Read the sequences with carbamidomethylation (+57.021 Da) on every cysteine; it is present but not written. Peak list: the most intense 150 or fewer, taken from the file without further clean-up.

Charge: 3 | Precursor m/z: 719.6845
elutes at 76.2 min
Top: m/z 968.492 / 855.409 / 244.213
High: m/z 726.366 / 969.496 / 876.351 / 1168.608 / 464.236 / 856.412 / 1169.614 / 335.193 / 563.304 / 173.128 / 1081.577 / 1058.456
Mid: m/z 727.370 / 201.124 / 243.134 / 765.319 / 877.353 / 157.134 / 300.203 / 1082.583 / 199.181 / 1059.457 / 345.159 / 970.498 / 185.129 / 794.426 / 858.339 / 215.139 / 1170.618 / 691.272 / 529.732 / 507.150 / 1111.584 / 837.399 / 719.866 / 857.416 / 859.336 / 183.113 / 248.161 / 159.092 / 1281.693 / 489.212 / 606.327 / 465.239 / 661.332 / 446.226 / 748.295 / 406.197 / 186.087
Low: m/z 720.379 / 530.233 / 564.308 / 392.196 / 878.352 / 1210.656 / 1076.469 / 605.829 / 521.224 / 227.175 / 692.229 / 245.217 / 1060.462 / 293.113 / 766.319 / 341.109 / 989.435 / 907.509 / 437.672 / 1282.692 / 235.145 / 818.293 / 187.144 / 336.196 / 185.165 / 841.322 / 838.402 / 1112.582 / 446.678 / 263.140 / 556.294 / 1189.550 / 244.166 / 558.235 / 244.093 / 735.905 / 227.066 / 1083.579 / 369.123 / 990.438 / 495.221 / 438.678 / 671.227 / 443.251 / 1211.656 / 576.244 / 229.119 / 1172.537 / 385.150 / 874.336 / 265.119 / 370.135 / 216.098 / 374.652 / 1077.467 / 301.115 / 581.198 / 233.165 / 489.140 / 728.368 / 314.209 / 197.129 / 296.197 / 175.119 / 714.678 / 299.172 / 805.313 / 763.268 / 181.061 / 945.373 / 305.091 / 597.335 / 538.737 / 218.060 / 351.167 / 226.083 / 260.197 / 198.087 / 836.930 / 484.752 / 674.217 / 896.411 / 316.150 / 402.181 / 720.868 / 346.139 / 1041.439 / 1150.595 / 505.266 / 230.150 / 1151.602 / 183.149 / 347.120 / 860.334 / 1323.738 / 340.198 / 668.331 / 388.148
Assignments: 248.161 -> y2, 335.193 -> y3, 464.236 -> y4, 563.304 -> y5, 726.366 -> y6, 855.409 -> y7, 968.492 -> y8, 484.752 -> y8(2+), 1081.577 -> y9, 1168.608 -> y10, 1281.693 -> y11, 185.129 -> b2, 345.159 -> b3, 402.181 -> b4, 489.212 -> b5, 576.244 -> b6, 691.272 -> b7, 748.295 -> b8, 876.351 -> b9, 989.435 -> b10, 1076.469 -> b11, 1189.550 -> b12, 230.150 -> y2-H2O, 159.092 -> y3-H2O(2+), 446.226 -> y4-H2O, 837.399 -> y7-H2O, 1150.595 -> y10-H2O, 558.235 -> b6-H2O, 858.339 -> b9-H2O, 1058.456 -> b11-H2O, 157.134 -> a2, 173.128 -> int. IS-CO, 183.113 -> int. IS-H2O, 186.087 -> int. GQ, 199.181 -> int. II-CO, 201.124 -> int. IS, 215.139 -> int. IE-CO, 218.060 -> int. CG, 227.175 -> int. II, 229.119 -> int. VE, 235.145 -> int. YV-CO, 243.134 -> int. IE, 263.140 -> int. YV, 265.119 -> int. EY-CO, 293.113 -> int. EY, 296.197 -> int. ISI-H2O, 299.172 -> int. GQI, 301.115 -> int. DGQ, 305.091 -> int. CGS, 314.209 -> int. ISI, 316.150 -> int. VES, 347.120 -> int. GSSD, 388.148 -> int. SDGQ, 406.197 -> int. IEY, 443.251 -> int. SIIE, 505.266 -> int. IEYV, 521.224 -> int. EYVE, 336.196 -> y3+i, 465.239 -> y4+i, 564.308 -> y5+i, 727.370 -> y6+i, 728.368 -> y6+2i, 838.402 -> y7-H2O+i, 856.412 -> y7+i, 857.416 -> y7+2i, 859.336 -> b9-H2O+i, 860.334 -> b9-H2O+2i, 877.353 -> b9+i, 878.352 -> b9+2i, 969.496 -> y8+i, 970.498 -> y8+2i, 990.438 -> b10+i, 1059.457 -> b11-H2O+i, 1060.462 -> b11-H2O+2i, 1077.467 -> b11+i, 1082.583 -> y9+i, 1083.579 -> y9+2i, 1151.602 -> y10-H2O+i, 1169.614 -> y10+i, 1170.618 -> y10+2i, 1282.692 -> y11+i
Peptide call: LACGSSDGQISIIEYVESTK (high)
Molecular formula: C91H149N23O35S
Calculated mass: 2156.0307 Da
Precursor mass error: +0.4 ppm
Matched intensity: 71%
Backbone bonds with an ion: 17 of 19
Neutral mass: 2156.032 Da
Order not shown by the fragments: L1-A2, T19-K20

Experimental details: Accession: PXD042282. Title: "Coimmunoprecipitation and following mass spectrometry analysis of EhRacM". The sample derives from Entamoeba histolytica HM-1:IMSS. Experimental condition: strain: HM-1:IMSS; material: trophozoites; genotype: empty vector (pEhEx-HA mock); treatment: DSP crosslinking; medium: BIS medium; extract: anti-HA co-immunoprecipitation eluate. Digested with trypsin. The spectra were recorded on Orbitrap Fusion Lumos.